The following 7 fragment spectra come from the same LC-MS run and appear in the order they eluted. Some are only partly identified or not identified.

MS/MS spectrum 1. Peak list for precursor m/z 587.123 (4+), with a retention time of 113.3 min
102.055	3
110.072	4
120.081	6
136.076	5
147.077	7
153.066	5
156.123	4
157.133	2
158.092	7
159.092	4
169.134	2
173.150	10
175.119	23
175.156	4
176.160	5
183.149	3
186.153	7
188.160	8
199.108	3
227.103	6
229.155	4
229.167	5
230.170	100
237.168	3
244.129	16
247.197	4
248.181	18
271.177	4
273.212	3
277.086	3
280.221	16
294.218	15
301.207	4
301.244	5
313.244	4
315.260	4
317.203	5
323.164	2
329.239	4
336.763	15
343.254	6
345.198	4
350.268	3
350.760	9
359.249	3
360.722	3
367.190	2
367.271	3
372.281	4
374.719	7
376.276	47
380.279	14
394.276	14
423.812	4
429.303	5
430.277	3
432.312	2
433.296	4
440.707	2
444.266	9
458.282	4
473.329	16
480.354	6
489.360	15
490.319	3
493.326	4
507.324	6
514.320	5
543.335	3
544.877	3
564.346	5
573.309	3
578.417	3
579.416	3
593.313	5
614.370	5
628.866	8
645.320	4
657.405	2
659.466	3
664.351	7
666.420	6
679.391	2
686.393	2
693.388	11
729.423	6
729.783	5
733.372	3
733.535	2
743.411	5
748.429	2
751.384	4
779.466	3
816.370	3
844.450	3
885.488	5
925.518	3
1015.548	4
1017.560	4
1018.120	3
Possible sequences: {"[TMT6plex]-K[TMT6plex]LSPENEELLK[TMT6plex]K[TMT6plex] as its M+1 isotope": "99%"}
PTMs: a TMT 6/10/11-plex tag on the N-terminus, a TMT 6/10/11-plex tag on K1, a TMT 6/10/11-plex tag on K11 and a TMT 6/10/11-plex tag on K12
Elemental formula: C95[13C]16H190N20[15N]4O29
Theoretical neutral mass: 2343.4549 Da
Explained intensity: 36%
Cleavages seen: 10 of 11
Order not shown by the fragments: P4-E5
Fragment ions: 230.170 = cleaved tag, 376.276 = y1, 294.218 = b1 2+, 394.276 = b3 2+, 693.388 = b8 2+, 350.760 = b2 2+, 628.866 = b7 2+, 507.324 = b5 2+, 480.354 = y4 2+, 666.420 = y7 2+, 564.346 = b6 2+, 423.812 = y3 2+, 544.877 = y5 2+, 779.466 = y9 2+, 367.271 = y2 2+, 102.055 = immonium E, 359.249 = y1-NH3, 733.535 = y2

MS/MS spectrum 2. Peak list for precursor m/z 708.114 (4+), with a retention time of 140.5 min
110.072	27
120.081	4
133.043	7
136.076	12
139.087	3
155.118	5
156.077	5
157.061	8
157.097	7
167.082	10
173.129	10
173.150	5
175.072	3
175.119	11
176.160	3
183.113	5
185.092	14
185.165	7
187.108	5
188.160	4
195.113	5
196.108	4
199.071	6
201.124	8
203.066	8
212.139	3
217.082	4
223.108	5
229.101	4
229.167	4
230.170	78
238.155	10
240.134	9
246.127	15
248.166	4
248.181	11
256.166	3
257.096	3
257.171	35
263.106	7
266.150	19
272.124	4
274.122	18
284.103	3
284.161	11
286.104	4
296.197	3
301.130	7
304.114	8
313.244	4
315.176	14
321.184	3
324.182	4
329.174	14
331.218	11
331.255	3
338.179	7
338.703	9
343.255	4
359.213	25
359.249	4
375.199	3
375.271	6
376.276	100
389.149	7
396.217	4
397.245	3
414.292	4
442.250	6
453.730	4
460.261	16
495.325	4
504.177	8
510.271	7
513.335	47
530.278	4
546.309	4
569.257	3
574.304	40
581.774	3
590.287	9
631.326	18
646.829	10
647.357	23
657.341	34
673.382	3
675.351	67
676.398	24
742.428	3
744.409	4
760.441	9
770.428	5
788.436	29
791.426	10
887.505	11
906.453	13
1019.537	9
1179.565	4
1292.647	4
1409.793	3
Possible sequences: {"[TMT6plex]-ETNTLVSDM[Oxidation]TTVIC[Carbamidomethyl]LDDYHK[TMT6plex]": "90%"}
PTMs: a TMT 6/10/11-plex tag on the N-terminus, oxidation on M9, carbamidomethylation on C14 and a TMT 6/10/11-plex tag on K20
Elemental formula: C115[13C]8H199N27[15N]2O42S2
Theoretical neutral mass: 2828.3978 Da
Explained intensity: 71%
Cleavages seen: 14 of 19
Order not shown by the fragments: S7-V12
Fragment ions: 376.276 = y1, 230.170 = cleaved tag, 675.351 = b4, 513.335 = y2, 574.304 = b3, 257.171 = y2 2+, 657.341 = b4-H2O, 788.436 = b5, 110.072 = immonium H, 359.213 = b1, 676.398 = y3, 647.357 = a4, 274.122 = internal-IC[Carbamidomethyl], 460.261 = b2, 246.127 = internal-IC[Carbamidomethyl]-CO, 906.453 = y5, 136.076 = immonium Y, 887.505 = b6, 331.218 = a1, 646.829 = y8 2+, 791.426 = y4, 173.129 = internal-TV-CO, 1019.537 = y6, 590.287 = y7 2+, 760.441 = a5, 338.703 = y3 2+, 504.177 = internal-C[Carbamidomethyl]LDD, 201.124 = internal-TV, 203.066 = internal-SD, 510.271 = y6 2+, 389.149 = internal-C[Carbamidomethyl]LD, 133.043 = immonium C(cam), 301.130 = internal-YH, 442.250 = b2-H2O, 183.113 = internal-TV-H2O, 770.428 = b5-H2O, 187.108 = internal-VS, 359.249 = y1-NH3, 546.309 = a3, 396.217 = y4 2+, 1292.647 = y8, 495.325 = y2-H2O, 453.730 = y5 2+, 1179.565 = y7, 175.072 = internal-SD-CO, 581.774 = y7-NH3 2+

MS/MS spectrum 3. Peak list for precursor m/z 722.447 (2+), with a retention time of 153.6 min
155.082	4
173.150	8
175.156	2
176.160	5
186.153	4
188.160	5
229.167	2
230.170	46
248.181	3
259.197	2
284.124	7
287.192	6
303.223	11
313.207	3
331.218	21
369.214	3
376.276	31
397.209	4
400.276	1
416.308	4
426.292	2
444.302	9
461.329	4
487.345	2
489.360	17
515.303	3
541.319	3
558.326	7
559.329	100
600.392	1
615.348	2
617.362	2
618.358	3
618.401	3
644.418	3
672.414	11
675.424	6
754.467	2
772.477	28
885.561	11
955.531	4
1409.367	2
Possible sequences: {"[TMT6plex]-TLDIPGEIK[TMT6plex]": "99%"}
PTMs: a TMT 6/10/11-plex tag on the N-terminus and a TMT 6/10/11-plex tag on K9
Elemental formula: C60[13C]8H116N12[15N]2O19
Theoretical neutral mass: 1442.8750 Da
Explained intensity: 83%
Cleavages seen: 8 of 8
Peptide ends: one end was not made by the enzyme
Order not shown by the fragments: none
Fragment ions: 559.329 = b3, 230.170 = cleaved tag, 376.276 = y1, 772.477 = y5, 331.218 = b1, 489.360 = y2, 885.561 = y6, 672.414 = b4, 303.223 = a1, 444.302 = b2, 284.124 = internal-PGE, 675.424 = y4, 155.082 = internal-PG, 955.531 = b7, 416.308 = a2, 397.209 = internal-IPGE, 618.401 = y3, 644.418 = a4, 541.319 = b3-H2O, 426.292 = b2-H2O, 754.467 = y5-H2O, 600.392 = y3-H2O

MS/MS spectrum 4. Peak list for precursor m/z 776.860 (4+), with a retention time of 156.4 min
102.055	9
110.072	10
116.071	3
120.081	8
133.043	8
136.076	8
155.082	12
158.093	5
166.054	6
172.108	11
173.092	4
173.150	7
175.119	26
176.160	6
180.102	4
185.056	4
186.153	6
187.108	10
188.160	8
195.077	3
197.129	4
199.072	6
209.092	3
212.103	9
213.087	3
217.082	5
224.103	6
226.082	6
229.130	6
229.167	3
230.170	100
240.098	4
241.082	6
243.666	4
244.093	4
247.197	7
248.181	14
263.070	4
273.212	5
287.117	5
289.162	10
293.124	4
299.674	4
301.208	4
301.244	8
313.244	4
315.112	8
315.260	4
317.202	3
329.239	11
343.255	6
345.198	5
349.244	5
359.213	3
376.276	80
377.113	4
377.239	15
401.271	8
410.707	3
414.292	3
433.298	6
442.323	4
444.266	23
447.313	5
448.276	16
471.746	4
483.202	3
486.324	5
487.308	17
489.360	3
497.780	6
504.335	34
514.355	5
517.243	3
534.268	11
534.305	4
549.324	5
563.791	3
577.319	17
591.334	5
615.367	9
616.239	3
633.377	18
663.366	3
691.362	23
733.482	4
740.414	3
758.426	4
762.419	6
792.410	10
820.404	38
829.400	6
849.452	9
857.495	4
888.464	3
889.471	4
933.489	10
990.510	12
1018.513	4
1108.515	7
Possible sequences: {"[TMT6plex]-FAENELGPGC[Carbamidomethyl]SVDLM[Oxidation]DNC[Carbamidomethyl]SEEQK[TMT6plex] as its M+1 isotope": "75%", "[TMT6plex]-FAENELGP[Oxidation]GC[Carbamidomethyl]SVDLMDNC[Carbamidomethyl]SEEQK[TMT6plex] as its M+1 isotope": "25%"}
Positional isomers that this scan does not fully resolve.
Fragment ions for the first candidate: 230.170 = cleaved tag, 376.276 = y1, 820.404 = b5, 504.335 = y2, 691.362 = b4, 633.377 = y3, 577.319 = b3, 487.308 = y2-NH3, 448.276 = b2, 377.239 = b1, 990.510 = b7, 933.489 = b6, 792.410 = a5, 849.452 = y5, 615.367 = y3-H2O, 212.103 = internal-GPG, 102.055 = immonium E, 120.081 = immonium F, 315.112 = internal-PGC[Carbamidomethyl], 133.043 = immonium C(cam), 762.419 = y4, 349.244 = a1, 549.324 = a3, 486.324 = y2-H2O, 377.113 = internal-M[Oxidation]DN, 616.239 = internal-PGC[Carbamidomethyl]SVD, 663.366 = a4

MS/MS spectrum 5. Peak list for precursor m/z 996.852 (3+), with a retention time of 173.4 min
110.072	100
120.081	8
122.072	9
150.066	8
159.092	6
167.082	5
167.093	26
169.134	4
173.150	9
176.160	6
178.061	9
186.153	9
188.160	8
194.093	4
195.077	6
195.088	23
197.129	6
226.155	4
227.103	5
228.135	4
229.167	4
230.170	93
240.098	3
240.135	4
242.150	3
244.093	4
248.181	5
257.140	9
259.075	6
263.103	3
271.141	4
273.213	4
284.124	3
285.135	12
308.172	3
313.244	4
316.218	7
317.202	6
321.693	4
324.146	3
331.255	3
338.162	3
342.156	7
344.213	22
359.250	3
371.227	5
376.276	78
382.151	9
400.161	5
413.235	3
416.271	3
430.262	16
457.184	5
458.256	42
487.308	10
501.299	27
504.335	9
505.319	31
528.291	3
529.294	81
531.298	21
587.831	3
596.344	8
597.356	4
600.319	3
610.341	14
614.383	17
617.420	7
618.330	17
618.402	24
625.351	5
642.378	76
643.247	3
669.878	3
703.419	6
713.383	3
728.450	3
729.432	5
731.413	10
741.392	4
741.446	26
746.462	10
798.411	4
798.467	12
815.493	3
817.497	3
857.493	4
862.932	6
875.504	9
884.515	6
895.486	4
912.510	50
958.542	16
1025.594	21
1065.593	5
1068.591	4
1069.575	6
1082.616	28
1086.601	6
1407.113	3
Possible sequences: {"[TMT6plex]-NNAIVGNIGHFDNEIQM[Oxidation]EQLEK[TMT6plex] as its M+1 isotope": "99%"}
PTMs: a TMT 6/10/11-plex tag on the N-terminus, oxidation on M17 and a TMT 6/10/11-plex tag on K22
Elemental formula: C123[13C]8H209N33[15N]2O42S
Theoretical neutral mass: 2986.5224 Da
Explained intensity: 77%
Cleavages seen: 18 of 21
Order not shown by the fragments: F11-D12, I15-M17
Fragment ions: 110.072 = immonium H, 230.170 = cleaved tag, 529.294 = b3, 376.276 = y1, 642.378 = b4, 912.510 = b7, 458.256 = b2, 505.319 = y2, 1082.616 = b9, 501.299 = a3, 741.446 = b5, 167.093 = internal-GH-CO, 618.402 = y3, 195.088 = internal-GH, 344.213 = b1, 1025.594 = b8, 614.383 = a4, 958.542 = y6-CH4SO, 430.262 = a2, 610.341 = b10 2+, 285.135 = internal-HF, 798.467 = b6, 746.462 = y4, 487.308 = y2-H2O, 257.140 = internal-HF-CO, 875.504 = y5, 120.081 = immonium F, 316.218 = a1, 342.156 = internal-GHF, 884.515 = a7, 1086.601 = y7-CH4SO, 862.932 = b14 2+, 400.161 = internal-HFD, 625.351 = b4-NH3, 729.432 = y4-NH3, 1065.593 = b9-NH3, 457.184 = internal-GHFD, 741.392 = b12 2+, 895.486 = b7-NH3, 244.093 = internal-NE, 271.141 = internal-VGN, 798.411 = b13 2+, 857.493 = y5-H2O, 228.135 = internal-NI, 728.450 = y4-H2O, 242.150 = internal-IQ, 308.172 = internal-IGH, 359.250 = y1-NH3, 263.103 = internal-FD

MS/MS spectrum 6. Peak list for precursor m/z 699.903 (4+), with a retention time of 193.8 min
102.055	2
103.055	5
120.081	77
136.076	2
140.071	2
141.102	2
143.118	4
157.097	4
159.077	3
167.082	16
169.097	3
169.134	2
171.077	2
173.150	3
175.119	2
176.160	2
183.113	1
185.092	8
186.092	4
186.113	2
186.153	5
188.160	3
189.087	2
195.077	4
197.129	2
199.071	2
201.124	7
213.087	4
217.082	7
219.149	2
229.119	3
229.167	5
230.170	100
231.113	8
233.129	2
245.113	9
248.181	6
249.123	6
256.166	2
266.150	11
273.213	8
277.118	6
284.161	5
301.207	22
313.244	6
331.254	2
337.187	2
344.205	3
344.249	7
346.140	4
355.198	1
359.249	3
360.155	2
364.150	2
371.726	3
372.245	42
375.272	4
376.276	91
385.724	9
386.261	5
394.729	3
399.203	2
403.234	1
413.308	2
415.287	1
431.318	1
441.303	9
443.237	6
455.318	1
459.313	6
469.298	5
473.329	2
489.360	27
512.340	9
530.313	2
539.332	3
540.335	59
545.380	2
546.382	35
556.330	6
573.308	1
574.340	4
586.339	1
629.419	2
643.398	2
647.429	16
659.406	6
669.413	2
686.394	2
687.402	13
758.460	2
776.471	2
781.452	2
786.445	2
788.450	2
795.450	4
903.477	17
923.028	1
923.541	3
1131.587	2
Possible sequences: {"[TMT6plex]-AAPAFTDLDTK[TMT6plex]PSVFETGIK[TMT6plex] as its M+1 isotope": "99%"}
PTMs: a TMT 6/10/11-plex tag on the N-terminus, a TMT 6/10/11-plex tag on K11 and a TMT 6/10/11-plex tag on K20
Elemental formula: C120[13C]12H210N25[15N]3O37
Theoretical neutral mass: 2794.5725 Da
Explained intensity: 83%
Cleavages seen: 15 of 19
Order not shown by the fragments: L8-D9, T10-K11, P12-V14
Fragment ions: 230.170 = cleaved tag, 376.276 = y1, 120.081 = immonium F, 540.335 = b4, 372.245 = b2, 546.382 = y3, 489.360 = y2, 301.207 = b1, 903.477 = b7, 647.429 = y4, 167.082 = internal-PS-H2O, 687.402 = b5, 266.150 = internal-PSV-H2O, 441.303 = a3, 512.340 = a4, 273.213 = a1, 231.113 = internal-FT-H2O, 185.092 = internal-PS, 344.249 = a2, 217.082 = internal-TD, 201.124 = internal-DL-CO, 556.330 = internal-DTK[TMT6plex]-H2O, 249.123 = internal-FT, 277.118 = internal-FE, 459.313 = internal-TK[TMT6plex], 659.406 = a5, 284.161 = internal-PSV, 469.298 = b3, 574.340 = internal-DTK[TMT6plex], 157.097 = internal-PS-CO, 795.450 = b11 2+, 346.140 = internal-FTD-H2O, 923.541 = y6, 159.077 = internal-TG, 359.249 = y1-NH3, 229.119 = internal-DL, 169.097 = internal-AP, 776.471 = y5, 758.460 = y5-H2O, 199.071 = internal-TD-H2O, 1131.587 = b9, 141.102 = internal-AP-CO, 189.087 = internal-TD-CO, 102.055 = immonium E, 364.150 = internal-FTD, 786.445 = b11-H2O 2+, 629.419 = y4-H2O, 643.398 = internal-TK[TMT6plex]PS, 788.450 = b6, 455.318 = internal-K[TMT6plex]P, 431.318 = internal-TK[TMT6plex]-CO

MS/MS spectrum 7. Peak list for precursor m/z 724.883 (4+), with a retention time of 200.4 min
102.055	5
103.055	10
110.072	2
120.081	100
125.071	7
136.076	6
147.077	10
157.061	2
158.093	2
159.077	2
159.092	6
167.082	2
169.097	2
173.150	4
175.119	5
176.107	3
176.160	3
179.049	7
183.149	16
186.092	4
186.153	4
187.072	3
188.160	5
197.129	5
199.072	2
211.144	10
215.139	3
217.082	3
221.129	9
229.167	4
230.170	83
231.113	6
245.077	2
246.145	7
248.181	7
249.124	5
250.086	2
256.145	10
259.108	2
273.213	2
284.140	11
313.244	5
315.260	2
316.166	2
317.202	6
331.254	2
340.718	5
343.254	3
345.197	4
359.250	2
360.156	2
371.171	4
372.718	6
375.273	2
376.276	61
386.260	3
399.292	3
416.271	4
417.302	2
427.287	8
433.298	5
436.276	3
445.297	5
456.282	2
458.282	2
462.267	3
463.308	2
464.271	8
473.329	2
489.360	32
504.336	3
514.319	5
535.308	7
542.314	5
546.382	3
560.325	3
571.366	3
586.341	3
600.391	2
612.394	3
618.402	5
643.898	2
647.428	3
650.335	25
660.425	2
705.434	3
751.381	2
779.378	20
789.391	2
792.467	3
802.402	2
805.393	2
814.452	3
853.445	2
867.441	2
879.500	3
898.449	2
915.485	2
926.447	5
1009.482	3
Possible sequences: {"[TMT6plex]-SFADEFTFDSK[TMT6plex]PWSSSEIK[TMT6plex] as its M+1 isotope": "99%"}
PTMs: a TMT 6/10/11-plex tag on the N-terminus, a TMT 6/10/11-plex tag on K11 and a TMT 6/10/11-plex tag on K19
Elemental formula: C125[13C]12H202N25[15N]3O40
Theoretical neutral mass: 2894.4947 Da
Explained intensity: 67%
Cleavages seen: 13 of 18
Order not shown by the fragments: T7-K11, P12-W13
Fragment ions: 120.081 = immonium F, 230.170 = cleaved tag, 376.276 = y1, 489.360 = y2, 650.335 = b4, 779.378 = b5, 284.140 = internal-PW, 256.145 = internal-PW-CO, 221.129 = internal-FT-CO, 464.271 = b2, 427.287 = internal-SK[TMT6plex]-H2O, 535.308 = b3, 317.202 = b1, 159.092 = immonium W, 231.113 = internal-FT-H2O, 926.447 = b6, 249.124 = internal-FT, 102.055 = immonium E, 445.297 = internal-SK[TMT6plex], 618.402 = y3, 542.314 = internal-DSK[TMT6plex]-H2O, 371.171 = internal-PWS, 436.276 = a2, 1009.482 = b7-H2O, 879.500 = y6, 792.467 = y5, 705.434 = y4, 217.082 = internal-SE, 560.325 = internal-DSK[TMT6plex], 187.072 = internal-AD, 245.077 = internal-DE, 867.441 = b11 2+, 159.077 = internal-AD-CO, 751.381 = a5, 898.449 = a6, 359.250 = y1-NH3, 199.072 = internal-SE-H2O, 600.391 = y3-H2O, 417.302 = internal-SK[TMT6plex]-CO

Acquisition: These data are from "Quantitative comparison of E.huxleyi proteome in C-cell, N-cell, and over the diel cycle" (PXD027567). The sample was obtained from Emiliania huxleyi. Protease for the digest: trypsin. MS instrument: Q Exactive HF | fragmentation: HCD.